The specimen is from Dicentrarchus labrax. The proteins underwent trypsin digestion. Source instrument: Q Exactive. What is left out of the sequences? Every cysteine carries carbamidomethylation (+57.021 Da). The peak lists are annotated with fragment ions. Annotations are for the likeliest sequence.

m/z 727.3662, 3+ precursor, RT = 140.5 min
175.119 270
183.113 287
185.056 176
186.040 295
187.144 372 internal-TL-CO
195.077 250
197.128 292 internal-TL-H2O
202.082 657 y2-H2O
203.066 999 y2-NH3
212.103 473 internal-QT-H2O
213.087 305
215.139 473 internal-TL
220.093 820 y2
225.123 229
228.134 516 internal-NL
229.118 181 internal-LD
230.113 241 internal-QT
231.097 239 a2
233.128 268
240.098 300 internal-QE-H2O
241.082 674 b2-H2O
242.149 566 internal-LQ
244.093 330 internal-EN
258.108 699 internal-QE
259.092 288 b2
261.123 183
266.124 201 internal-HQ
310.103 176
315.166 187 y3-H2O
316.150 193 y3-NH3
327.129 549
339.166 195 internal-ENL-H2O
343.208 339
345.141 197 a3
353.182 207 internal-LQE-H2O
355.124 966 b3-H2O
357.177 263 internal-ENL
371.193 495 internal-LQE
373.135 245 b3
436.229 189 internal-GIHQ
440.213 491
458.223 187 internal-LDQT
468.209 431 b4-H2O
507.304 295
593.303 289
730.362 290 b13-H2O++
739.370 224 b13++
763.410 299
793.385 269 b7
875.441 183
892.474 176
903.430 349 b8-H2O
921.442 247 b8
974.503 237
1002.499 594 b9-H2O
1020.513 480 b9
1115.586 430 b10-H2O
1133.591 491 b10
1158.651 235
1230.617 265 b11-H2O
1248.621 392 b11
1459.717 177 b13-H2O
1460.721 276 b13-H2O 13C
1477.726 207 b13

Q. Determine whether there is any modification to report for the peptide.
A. No, there is none to report.

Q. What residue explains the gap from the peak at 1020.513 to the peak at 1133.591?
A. The peaks are 113.078 apart, matching leucine or isoleucine (L/I) with residue mass 113.084.

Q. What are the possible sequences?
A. EENLGIHQVLDQTLQELNS
How sure: 0.99

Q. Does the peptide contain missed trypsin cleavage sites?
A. Missed cleavages: none.

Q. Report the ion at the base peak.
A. Ion: y2-NH3. m/z: 203.066. Corresponds to the last 2 residues (NS), charge 1+ after loss of ammonia.

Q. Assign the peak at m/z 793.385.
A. The peak at m/z 793.385 is the ion b7, which here means the first 7 residues (EENLGIH), charge 1+.

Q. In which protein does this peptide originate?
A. Tropomyosin 4 (tpm4a, A0A8P4GB53), residues 265 to 283.